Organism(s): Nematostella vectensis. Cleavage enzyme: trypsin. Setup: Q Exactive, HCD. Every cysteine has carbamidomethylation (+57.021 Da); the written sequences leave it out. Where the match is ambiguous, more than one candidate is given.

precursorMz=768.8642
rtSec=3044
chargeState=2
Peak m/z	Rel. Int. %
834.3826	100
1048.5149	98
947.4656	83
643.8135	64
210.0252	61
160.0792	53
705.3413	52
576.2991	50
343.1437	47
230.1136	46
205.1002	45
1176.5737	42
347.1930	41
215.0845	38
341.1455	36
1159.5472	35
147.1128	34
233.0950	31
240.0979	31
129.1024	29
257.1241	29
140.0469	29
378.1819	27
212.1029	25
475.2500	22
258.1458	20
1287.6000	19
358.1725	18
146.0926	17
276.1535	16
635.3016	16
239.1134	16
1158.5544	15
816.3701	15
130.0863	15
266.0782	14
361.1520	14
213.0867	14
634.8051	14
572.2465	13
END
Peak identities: [(147.1128, "y1"), (276.1535, "y2"), (347.1930, "y3"), (475.2500, "y4"), (576.2991, "y5"), (705.3413, "y6"), (834.3826, "y7"), (947.4656, "y8"), (1048.5149, "y9"), (1176.5737, "y10"), (233.0950, "b2"), (361.1520, "b3"), (129.1024, "y1-H2O"), (130.0863, "y1-NH3"), (258.1458, "y2-H2O"), (816.3701, "y7-H2O"), (1158.5544, "y10-H2O"), (1159.5472, "y10-NH3"), (1287.6000, "y11-NH3"), (643.8135, "y11-H2O(2+)"), (215.0845, "b2-H2O"), (343.1437, "b3-H2O"), (572.2465, "b5-H2O"), (205.1002, "a2"), (212.1029, "internal TQ-H2O"), (230.1136, "internal TQ"), (257.1241, "internal QQ"), (358.1725, "internal TQQ")]
Potential peptides:
- MTQQTLEETQAEK - 0.99
Mods: none | Elemental formula: C62H105N17O26S | Error: +0.1 ppm | Protein match: Myosin motor domain-containing protein (NEMVEDRAFT_v1g60683, A7RUF8) | Location: 343-355 | Taxon: Nematostella vectensis | Neutral mass: 1535.714 Da | Stretches of unproven order: M1-T2